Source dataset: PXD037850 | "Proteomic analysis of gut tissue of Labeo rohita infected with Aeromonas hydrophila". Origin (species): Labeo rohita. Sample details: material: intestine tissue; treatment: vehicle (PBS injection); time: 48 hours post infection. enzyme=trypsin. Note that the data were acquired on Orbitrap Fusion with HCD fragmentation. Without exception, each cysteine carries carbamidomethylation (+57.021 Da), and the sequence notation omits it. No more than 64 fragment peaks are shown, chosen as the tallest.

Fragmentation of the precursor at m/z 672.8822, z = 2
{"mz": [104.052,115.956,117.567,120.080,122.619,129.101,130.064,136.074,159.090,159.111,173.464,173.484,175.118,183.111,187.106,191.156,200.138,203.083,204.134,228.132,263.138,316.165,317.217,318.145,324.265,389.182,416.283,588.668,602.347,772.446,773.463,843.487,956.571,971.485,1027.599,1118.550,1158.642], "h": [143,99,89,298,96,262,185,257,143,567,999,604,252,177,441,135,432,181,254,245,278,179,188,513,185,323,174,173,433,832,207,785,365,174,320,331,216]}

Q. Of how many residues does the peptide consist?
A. The peptide has 14 residues.

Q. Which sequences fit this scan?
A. SVMALAGIGEVLGK (prob. 99%)

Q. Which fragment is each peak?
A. 772.446 is y8+ | 843.487 is y9+ | 159.111 is a2+ | 318.145 is b3+ | 187.106 is b2+ | 602.347 is y6+ | 956.571 is y10+ | 389.182 is b4+ | 1027.599 is y11+ | 129.101 is y1-H2O+ | 204.134 is y2+ | 228.132 is int. GIG | 1158.642 is y12+ | 317.217 is y3+ | 203.083 is int. MA | 316.165 is int. MAL | 416.283 is y4+ | 104.052 is Imm-M

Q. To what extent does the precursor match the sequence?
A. Theoretical m/z = 672.8814, thus error = +1.2 ppm.

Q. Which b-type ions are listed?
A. b2, b3 and b4.

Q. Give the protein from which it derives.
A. Barrier-to-autointegration factor (ROHU_020552, A0A498MYH6), residues 20 to 33.

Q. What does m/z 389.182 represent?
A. The m/z 389.182 peak is b4+, meaning the first 4 residues (SVMA), charge 1+.